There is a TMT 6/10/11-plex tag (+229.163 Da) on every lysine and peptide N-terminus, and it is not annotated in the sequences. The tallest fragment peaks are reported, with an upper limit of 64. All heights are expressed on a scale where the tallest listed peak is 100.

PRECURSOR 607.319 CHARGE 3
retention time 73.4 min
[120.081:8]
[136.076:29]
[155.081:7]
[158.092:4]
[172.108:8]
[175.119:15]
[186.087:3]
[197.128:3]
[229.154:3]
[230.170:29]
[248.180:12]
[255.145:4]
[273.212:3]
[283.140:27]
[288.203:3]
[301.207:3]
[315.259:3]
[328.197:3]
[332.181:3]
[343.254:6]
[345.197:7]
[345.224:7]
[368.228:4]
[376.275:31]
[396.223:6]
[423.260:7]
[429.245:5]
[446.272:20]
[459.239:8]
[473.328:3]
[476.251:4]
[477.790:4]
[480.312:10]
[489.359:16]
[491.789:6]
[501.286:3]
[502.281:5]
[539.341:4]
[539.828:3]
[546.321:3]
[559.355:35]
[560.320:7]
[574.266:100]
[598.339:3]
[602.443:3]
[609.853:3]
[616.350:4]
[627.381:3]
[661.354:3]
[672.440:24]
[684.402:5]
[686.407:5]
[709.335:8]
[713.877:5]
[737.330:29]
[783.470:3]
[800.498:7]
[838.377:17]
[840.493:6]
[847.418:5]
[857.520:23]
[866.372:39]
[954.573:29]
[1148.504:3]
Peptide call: DNDYEPGQIITGLR 99%
Mods: only the fixed ones
Theoretical neutral mass: 1818.9315 Da
Matched intensity: 71%
Bonds covered: 13 of 13
Protein's organism: Drosophila melanogaster
Neutral mass: 1818.935 Da
Peak annotations:
ion	m/z
Y immonium	136.076
internal PG	155.081
y(1)-NH3	158.092
y(1)	175.119
internal GQ	186.087
intact tag	230.170
internal PGQ	283.140
y(2)	288.203
y(3)-NH3	328.197
b(1)	345.197
y(3)	345.224
internal PGQI	396.223
y(4)-NH3	429.245
y(4)	446.272
b(2)	459.239
y(9)^2	477.790
y(5)	559.355
b(3)	574.266
y(6)	672.440
a(4)	709.335
b(4)	737.330
y(7)-NH3	783.470
y(7)	800.498
a(5)	838.377
y(8)-NH3	840.493
y(8)	857.520
b(5)	866.372
y(9)	954.573
b(8)	1148.504

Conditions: Source organism: Drosophila melanogaster. The sample: run type: fraction series; strain: w1118; material: thorax (skeletal muscle), male; mixed conditions: age 1 week and 8 weeks; fraction: 7. Proteolytic enzyme: trypsin. Which instrument and fragmentation? Orbitrap Fusion and HCD.